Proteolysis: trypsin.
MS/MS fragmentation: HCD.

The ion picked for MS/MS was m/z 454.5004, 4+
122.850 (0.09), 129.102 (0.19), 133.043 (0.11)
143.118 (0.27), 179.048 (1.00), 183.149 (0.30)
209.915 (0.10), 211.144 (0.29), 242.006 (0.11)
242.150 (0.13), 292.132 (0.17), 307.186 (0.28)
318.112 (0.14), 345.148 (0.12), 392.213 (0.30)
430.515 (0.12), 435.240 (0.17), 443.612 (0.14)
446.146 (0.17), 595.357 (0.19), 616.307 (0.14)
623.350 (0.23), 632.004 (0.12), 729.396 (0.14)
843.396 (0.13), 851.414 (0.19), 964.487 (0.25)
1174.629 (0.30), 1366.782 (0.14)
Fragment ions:
- 435.240: y3+
- 851.414: y7+
- 964.487: y8+
- 1174.629: y10+
- 392.213: y10+++
- 242.150: b2+
- 129.102: y1-H2O+
- 623.350: b6-H2O+
- 133.043: imm C(cam)
Possible identities:
1) LQQASLPLLSNTNC(+57.02)KK 90%
Elemental formula: C77H135N23O25S; Mass error: +0.3 ppm; Share of listed intensity explained: 31%; Bonds covered: 5 of 15; Precursor neutral mass: 1813.972 Da; Order not fixed by the main ion series: L1-Q2, Q3-L6, P7-L8, S10-N13, C14-K16